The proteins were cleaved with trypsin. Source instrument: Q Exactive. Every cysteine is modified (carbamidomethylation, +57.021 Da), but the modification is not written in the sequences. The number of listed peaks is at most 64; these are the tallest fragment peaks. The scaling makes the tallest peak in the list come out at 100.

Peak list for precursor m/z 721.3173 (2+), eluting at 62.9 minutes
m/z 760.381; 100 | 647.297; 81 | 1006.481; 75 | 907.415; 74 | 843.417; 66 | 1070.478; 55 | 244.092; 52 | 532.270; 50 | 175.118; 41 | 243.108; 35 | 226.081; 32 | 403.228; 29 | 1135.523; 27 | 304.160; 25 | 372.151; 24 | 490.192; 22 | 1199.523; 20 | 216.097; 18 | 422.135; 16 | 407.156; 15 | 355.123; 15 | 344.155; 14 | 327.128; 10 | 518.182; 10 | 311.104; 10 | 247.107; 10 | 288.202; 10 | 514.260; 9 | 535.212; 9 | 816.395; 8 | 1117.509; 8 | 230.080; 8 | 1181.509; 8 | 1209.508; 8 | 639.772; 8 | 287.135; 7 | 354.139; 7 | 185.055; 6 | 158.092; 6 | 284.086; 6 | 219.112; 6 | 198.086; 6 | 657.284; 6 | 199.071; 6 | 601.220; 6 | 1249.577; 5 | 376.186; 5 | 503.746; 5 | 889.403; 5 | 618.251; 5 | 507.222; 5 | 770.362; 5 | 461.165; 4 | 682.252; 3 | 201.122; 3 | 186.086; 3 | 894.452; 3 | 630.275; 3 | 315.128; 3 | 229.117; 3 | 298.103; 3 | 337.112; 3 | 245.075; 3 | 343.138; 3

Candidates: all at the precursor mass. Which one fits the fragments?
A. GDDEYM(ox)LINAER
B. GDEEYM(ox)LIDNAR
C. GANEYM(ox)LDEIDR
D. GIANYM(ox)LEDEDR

GANEYM(ox)LDEIDR, candidate C. Ion matches (b and y): 2 for A, 1 for B, 13 for C and 1 for D.

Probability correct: 99%
Explained peaks: y1 (175.118), y3 (403.228), y4 (532.270), y5 (647.297), y6 (760.381), y7 (907.415), y8 (1070.478), y9 (1199.523), y10 2+ (657.284), b3 (243.108), b4 (372.151), b5 (535.212), b6 (682.252), y1-NH3 (158.092), y4-H2O (514.260), y5-NH3 (630.275), y7-CH4SO (843.417), y7-H2O (889.403), y8-CH4SO (1006.481), y9-CH4SO (1135.523), y9-H2O (1181.509), b3-NH3 (226.081), b4-H2O (354.139), b4-NH3 (355.123), b5-NH3 (518.182), b6-CH4SO (618.251), a4 (344.155), a5 (507.222), internal-AN (186.086), internal-LD-CO (201.122), internal-NE-CO (216.097), internal-LD (229.117), internal-NE (244.092), internal-DE (245.075), internal-YM(ox) (311.104), internal-ANE (315.128), internal-NEY (407.156)